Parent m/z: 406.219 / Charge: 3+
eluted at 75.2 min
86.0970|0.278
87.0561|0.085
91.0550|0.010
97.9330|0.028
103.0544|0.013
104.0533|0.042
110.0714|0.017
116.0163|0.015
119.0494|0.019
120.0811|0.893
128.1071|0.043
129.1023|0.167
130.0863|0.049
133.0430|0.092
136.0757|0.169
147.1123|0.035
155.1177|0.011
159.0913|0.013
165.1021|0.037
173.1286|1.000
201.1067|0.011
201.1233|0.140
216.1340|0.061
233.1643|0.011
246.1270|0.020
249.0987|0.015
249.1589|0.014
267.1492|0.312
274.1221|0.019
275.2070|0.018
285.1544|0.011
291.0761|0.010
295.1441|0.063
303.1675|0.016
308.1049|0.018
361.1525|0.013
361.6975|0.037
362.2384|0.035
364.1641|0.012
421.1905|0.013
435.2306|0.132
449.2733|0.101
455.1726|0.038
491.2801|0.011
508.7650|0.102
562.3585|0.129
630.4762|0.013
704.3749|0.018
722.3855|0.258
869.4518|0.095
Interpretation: SLFFC[Carbamidomethyl]LSSKK, 0.99
Molecular formula: C56H89N13O15S; Intensity explained: 87%; Backbone bonds with an ion: 8 of 9; Source protein: Uncharacterized protein (NEMVEDRAFT_v1g236715, A7RX67); Residues: 286-295; Protein's organism: Nematostella vectensis; Neutral mass: 1215.635 Da
Ions assigned:
* 147.11 = y1
* 275.21 = y2
* 362.24 = y3
* 449.27 = y4
* 562.36 = y5
* 722.39 = y6
* 361.70 = y6++
* 869.45 = y7
* 435.23 = y7++
* 508.77 = y8++
* 201.12 = b2
* 129.10 = y1-H2O
* 130.09 = y1-NH3
* 216.13 = y4-H2O++
* 704.37 = y6-H2O
* 173.13 = a2
* 246.13 = C[Carbamidomethyl]L-CO internal
* 267.15 = FF-CO internal
* 274.12 = C[Carbamidomethyl]L internal
* 285.15 = SSK-H2O internal
* 295.14 = FF internal
* 303.17 = SSK internal
* 308.10 = FC[Carbamidomethyl] internal
* 361.15 = C[Carbamidomethyl]LS internal
* 421.19 = FC[Carbamidomethyl]L internal
* 455.17 = FFC[Carbamidomethyl] internal
* 86.10 = Imm-L/I
* 120.08 = Imm-F
* 133.04 = Imm-C(cam)

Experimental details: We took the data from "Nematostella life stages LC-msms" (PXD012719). Species of origin: Nematostella vectensis. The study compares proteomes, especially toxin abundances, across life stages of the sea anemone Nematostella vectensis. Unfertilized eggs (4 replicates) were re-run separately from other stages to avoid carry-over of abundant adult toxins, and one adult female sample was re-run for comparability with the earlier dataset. The peptides result from digestion with trypsin. Data were collected with HCD fragmentation on Q Exactive.